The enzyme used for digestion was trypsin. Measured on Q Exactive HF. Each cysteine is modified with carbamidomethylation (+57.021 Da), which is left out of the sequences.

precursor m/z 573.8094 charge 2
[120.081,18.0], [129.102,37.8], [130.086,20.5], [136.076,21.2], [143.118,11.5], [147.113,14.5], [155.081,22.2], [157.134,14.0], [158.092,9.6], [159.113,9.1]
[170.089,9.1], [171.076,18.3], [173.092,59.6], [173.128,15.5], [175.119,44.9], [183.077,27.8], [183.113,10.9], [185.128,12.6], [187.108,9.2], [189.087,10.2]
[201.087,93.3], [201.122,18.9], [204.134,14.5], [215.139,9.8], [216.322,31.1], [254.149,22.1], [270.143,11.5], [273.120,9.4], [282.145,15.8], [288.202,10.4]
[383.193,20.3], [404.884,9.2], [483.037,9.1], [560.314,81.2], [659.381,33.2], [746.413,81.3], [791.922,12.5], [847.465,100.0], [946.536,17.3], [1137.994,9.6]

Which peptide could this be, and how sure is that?
1. EAVTSVSNAIR	99%

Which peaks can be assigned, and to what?
y8 = 847.465, b2 = 201.087, y7 = 746.413, y5 = 560.314, a2 = 173.092, y1 = 175.119, y6 = 659.381, b2-H2O = 183.077, b4-H2O = 383.193, internal VT = 201.122, internal TS-H2O = 171.076, y9 = 946.536, b3-H2O = 282.145, internal VT-CO = 173.128, internal AI-CO = 157.134, internal AI = 185.128, internal VT-H2O = 183.113, y2 = 288.202, internal TS = 189.087, y1-NH3 = 158.092, internal SNA = 273.120, internal SV = 187.108, internal SV-CO = 159.113

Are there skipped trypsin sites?
No missed cleavages.

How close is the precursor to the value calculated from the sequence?
The computed m/z is 573.8093; the error is therefore +0.2 ppm.

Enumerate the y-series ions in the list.
y1, y2, y5, y6, y7, y8 and y9.